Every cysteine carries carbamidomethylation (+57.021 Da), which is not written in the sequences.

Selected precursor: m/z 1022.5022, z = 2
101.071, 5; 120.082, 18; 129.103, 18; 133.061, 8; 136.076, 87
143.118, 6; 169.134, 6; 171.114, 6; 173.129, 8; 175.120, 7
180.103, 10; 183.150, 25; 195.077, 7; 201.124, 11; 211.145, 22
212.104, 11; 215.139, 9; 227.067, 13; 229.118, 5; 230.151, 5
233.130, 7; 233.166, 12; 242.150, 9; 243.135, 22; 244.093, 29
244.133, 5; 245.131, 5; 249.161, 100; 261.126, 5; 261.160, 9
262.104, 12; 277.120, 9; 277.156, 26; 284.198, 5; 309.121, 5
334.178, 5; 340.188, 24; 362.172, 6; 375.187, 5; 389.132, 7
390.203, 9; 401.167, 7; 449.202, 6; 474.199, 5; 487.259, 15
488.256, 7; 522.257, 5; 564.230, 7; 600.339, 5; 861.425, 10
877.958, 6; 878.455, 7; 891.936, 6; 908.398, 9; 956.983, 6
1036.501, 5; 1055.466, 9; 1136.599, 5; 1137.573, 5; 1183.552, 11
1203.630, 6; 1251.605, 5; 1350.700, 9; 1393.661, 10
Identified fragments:
| m/z | ion |
|---|---|
| 133.061 | y1 +N |
| 262.104 | y2 +E |
| 375.187 | y3 +L |
| 522.257 | y4 +F |
| 861.425 | y7 +PLE |
| 1136.599 | y9 +FK |
| 1251.605 | y10 +D |
| 277.156 | b2 +YL |
| 334.178 | b3 +G |
| 449.202 | b4 +D |
| 564.230 | b5 +D |
| 908.398 | b8 +TKD |
| 1055.466 | b9 +F |
| 1183.552 | b10 +K |
| 891.936 | b15(2+) |
| 244.093 | y2-H2O |
| 249.161 | a2 |
| 143.118 | int. LG-CO |
| 171.114 | int. LG |
| 183.150 | int. PL-CO |
| 211.145 | int. PL |
| 215.139 | int. LE-CO |
| 230.151 | int. TK |
| 233.166 | int. FL-CO |
| 243.135 | int. LE |
| 261.160 | int. FL |
| 277.120 | int. EF |
| 340.188 | int. PLE |
| 389.132 | int. GDDT |
| 390.203 | int. LEF |
| 401.167 | int. LGDD |
| 600.339 | int. PLEFL |
| 120.082 | F immonium |
| 136.076 | Y immonium |
Assignment: YLGDDTKDFKPLEFLEN
ID confidence: very strong
Modified residues: none | Matched intensity: 70% | Species: Salmo salar | Precursor neutral mass: 2042.990 Da | Stretches of unproven order: Y1-L2, T6-K7, P11-E13

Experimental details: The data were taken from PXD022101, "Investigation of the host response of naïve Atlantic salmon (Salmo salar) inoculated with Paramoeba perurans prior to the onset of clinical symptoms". Sample from Salmo salar. Recorded for this sample: material: blood serum. Digest: trypsin. Note that the data were acquired on Q Exactive with HCD fragmentation.